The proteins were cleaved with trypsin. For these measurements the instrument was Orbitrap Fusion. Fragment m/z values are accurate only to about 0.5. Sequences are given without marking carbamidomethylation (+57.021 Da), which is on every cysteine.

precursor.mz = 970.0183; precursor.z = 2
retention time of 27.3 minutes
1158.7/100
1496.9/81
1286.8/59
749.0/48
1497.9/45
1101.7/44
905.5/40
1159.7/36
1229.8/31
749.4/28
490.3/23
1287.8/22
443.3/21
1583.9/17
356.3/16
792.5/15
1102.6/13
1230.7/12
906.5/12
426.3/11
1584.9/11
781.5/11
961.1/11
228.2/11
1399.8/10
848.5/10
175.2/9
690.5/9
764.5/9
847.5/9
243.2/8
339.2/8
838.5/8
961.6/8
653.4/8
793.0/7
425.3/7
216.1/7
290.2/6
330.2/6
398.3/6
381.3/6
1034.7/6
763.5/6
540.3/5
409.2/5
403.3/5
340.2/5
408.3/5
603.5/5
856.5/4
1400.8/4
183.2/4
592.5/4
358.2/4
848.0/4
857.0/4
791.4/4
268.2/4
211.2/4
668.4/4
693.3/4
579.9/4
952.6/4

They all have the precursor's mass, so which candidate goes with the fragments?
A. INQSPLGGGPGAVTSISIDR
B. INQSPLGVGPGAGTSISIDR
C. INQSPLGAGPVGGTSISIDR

Answer C: INQSPLGAGPVGGTSISIDR. Tally of matched b and y ions: 21 for A, 21 for B and 28 for C.

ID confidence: 99%
Labelled peaks: y12 (1158.7), y16 (1496.9), y14 (1286.8), y16^2+ (749.0), y16 iso1 (1497.9), y11 (1101.7), y9 (905.5), y12 iso1 (1159.7), y13 (1229.8), y4 (490.3), y14 iso1 (1287.8), b4 (443.3), y17 (1583.9), b3 (356.3), y17^2+ (792.5), y11 iso1 (1102.6), y13 iso1 (1230.7), y9 iso1 (906.5), b4-NH3 (426.3), y17 iso1 (1584.9), b8 (781.5), precursor-H2O^2+ (961.1), b2 (228.2), y15 (1399.8), y8 (848.5), y1 (175.2), y6 (690.5), b8-NH3 (764.5), y18-H2O^2+ (847.5), b3-NH3 (339.2), b9 (838.5), b6 (653.4), b4-H2O (425.3), y2 (290.2), b11 (1034.7), b8-H2O (763.5), b5 (540.3), y3 (403.3), y5 (603.5), y18^2+ (856.5), y15 iso1 (1400.8), y7 (791.4), b2-NH3 (211.2), b7-NH3 (693.3), y12^2+ (579.9)